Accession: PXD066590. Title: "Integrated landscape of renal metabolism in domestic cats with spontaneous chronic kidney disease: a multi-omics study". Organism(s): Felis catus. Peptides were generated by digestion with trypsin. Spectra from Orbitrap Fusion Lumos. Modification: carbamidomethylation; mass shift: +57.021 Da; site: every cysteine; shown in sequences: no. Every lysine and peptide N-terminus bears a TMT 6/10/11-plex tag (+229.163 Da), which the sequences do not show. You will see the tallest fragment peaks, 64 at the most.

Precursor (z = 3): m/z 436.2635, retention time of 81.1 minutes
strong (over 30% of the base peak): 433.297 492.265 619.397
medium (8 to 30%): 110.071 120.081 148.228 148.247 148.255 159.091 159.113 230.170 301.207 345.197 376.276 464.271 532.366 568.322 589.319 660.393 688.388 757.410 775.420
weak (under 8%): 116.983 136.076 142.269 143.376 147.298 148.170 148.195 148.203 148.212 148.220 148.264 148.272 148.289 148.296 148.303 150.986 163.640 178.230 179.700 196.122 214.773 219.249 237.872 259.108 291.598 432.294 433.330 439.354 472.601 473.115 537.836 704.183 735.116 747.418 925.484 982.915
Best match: DFPVSVGK 0.99
Elemental formula: C55[13C]8H101N11[15N]2O16
Monoisotopic mass: 1305.7698 Da
Error: -0.9 ppm
Backbone bonds with an ion: 7 of 7
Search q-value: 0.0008
Protein match: Sushi domain-containing protein (A0ABI7ZLC8)
Observed mass: 1305.769 Da
Residues whose order the peaks leave open: none
What each peak is: 376.28: y1, 433.30: y2, 532.37: y3, 619.40: y4, 345.20: b1, 492.27: b2, 589.32: b3, 688.39: b4, 775.42: b5, 757.41: b5-18, 464.27: a2, 660.39: a4, 120.08: F immonium, 230.17: whole tag